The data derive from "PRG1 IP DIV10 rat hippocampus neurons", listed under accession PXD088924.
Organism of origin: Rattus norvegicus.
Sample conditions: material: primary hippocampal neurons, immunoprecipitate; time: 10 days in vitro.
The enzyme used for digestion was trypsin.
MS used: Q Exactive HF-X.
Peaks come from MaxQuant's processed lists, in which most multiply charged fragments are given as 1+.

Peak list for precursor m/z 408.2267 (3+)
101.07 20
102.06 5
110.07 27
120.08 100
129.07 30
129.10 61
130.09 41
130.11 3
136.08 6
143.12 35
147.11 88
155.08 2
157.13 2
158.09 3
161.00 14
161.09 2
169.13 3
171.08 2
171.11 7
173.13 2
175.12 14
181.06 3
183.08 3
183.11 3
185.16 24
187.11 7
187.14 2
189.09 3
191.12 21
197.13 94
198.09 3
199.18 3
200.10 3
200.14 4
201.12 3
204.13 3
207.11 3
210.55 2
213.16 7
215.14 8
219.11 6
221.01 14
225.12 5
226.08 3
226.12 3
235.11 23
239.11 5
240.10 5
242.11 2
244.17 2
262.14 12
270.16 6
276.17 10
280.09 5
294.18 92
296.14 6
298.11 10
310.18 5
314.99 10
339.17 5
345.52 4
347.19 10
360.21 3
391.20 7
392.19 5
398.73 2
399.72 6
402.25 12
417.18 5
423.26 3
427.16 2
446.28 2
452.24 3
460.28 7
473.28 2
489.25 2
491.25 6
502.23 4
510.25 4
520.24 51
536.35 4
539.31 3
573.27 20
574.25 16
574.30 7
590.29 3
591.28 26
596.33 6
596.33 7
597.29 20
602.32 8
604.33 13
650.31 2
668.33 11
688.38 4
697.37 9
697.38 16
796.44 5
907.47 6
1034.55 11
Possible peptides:
  GLQQVTGHGGLR, probability 90%
Formula: C51H87N19O16; Theoretical neutral mass: 1221.6578 Da; Backbone bonds with an ion: 7 of 11; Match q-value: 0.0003; Stretches of unproven order: G1-L2, G9-L11
Peak assignments: 101.07: imm(Q), 110.07: imm(H), 143.12: a2+, 158.09: y1-NH3+, 171.11: b2+, 175.12: y1+, 270.16: y5++, 398.73: y8++, 402.25: y4+, 539.31: y5+, 596.33: y6+, 697.37: y7+, 796.44: y8+, 907.47: y9-NH3+, 1034.55: y10-H2O+